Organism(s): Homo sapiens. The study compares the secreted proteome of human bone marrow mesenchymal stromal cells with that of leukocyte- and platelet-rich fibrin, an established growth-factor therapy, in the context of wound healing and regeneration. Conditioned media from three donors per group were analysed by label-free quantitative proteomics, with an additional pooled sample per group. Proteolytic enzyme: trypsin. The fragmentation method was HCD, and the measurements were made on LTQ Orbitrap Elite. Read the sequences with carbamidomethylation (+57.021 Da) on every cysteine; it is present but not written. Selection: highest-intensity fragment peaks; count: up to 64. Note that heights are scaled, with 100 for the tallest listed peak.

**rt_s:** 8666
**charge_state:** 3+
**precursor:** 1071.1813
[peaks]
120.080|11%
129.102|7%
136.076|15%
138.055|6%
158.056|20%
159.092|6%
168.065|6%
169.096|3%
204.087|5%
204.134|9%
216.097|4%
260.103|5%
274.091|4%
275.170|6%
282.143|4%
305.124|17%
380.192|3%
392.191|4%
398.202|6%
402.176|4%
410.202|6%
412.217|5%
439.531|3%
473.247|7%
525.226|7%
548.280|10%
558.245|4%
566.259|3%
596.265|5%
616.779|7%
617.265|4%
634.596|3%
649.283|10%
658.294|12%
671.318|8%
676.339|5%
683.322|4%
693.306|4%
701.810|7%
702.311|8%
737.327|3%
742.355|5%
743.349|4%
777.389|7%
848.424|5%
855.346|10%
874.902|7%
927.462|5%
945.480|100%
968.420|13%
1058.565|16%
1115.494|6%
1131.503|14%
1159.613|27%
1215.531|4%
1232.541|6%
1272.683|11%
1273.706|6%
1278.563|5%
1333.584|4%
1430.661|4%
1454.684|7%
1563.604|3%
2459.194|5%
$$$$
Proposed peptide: [Carbamyl]-NFPPSQDASGDLYTTSSQLTLPATQCLAGK (40%); none of these (60%)
Fragment matches: imm F 120.08, y_1-H2O 129.10, imm Y 136.08, b_1 158.06, int PA 169.10, y_2 204.13, int SQ 216.10, y_3 275.17, int PPS 282.14, b_2 305.12, y_7-H2O++ 380.19, int PATQ 398.20, b_3 402.18, int PPSQ 410.20, y_9++ 473.25, int PPSQD 525.23, y_5 548.28, int PPSQDA 596.27, int PATQCL 671.32, y_6 676.34, y_7 777.39, y_8 848.42, y_9-H2O 927.46, y_9 945.48, y_10 1058.57, y_11 1159.61, y_12 1272.68